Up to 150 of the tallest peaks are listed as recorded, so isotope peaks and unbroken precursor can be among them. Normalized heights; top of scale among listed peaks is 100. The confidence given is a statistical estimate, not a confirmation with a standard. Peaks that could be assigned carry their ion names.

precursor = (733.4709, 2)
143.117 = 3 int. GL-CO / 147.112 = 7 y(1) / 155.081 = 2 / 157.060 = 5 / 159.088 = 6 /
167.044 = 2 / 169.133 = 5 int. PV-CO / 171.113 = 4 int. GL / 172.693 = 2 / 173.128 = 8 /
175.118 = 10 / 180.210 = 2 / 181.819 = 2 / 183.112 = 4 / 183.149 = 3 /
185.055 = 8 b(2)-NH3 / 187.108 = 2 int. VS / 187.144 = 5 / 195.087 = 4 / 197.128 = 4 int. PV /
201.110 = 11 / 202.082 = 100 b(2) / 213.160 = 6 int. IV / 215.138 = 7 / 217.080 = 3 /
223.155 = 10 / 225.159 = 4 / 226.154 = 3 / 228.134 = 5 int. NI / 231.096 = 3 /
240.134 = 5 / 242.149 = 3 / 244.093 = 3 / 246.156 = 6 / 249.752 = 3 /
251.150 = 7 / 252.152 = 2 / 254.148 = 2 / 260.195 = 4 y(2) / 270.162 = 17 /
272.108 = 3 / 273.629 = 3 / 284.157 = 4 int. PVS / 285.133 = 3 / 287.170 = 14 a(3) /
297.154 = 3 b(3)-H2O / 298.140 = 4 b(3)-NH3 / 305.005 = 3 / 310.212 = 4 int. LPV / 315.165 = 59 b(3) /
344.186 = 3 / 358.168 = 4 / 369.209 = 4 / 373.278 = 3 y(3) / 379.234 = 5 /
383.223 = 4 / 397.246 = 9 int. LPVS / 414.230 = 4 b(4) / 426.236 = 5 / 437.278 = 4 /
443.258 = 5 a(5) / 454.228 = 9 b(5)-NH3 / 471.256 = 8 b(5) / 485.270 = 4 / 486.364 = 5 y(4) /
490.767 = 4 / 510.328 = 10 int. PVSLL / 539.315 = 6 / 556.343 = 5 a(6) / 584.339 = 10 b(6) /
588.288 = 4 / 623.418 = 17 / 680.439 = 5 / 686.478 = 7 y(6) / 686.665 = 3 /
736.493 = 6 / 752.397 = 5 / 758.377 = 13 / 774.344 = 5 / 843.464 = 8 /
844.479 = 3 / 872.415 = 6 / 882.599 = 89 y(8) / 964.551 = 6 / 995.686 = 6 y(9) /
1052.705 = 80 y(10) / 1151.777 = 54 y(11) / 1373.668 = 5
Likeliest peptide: SNIVGLPVSLLLLK
Estimated confidence: 0.99
Mods: none
Formula: C69H124N16O18
Calculated mass: 1464.9280 Da
Mass error: -0.5 ppm
Matched intensity: 65%
Bond coverage: 10 of 13
Measured neutral mass: 1464.927 Da
Residues whose order the peaks leave open: S1-N2, P7-V8, S9-L10
Another precursor seems to contribute: GHSYSEIINESVIESVDSLNPFMHAR/4 at m/z 733.60, with y(1) 175.12, b(2) 195.09, y(2) 246.16, y(6) 758.38, b(7) 774.34, y(7) 872.42, y(12) 1373.67

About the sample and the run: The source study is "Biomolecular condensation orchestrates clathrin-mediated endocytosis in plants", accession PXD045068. Species sampled: Arabidopsis thaliana. The enzyme used for digestion was trypsin. Which instrument? Q Exactive.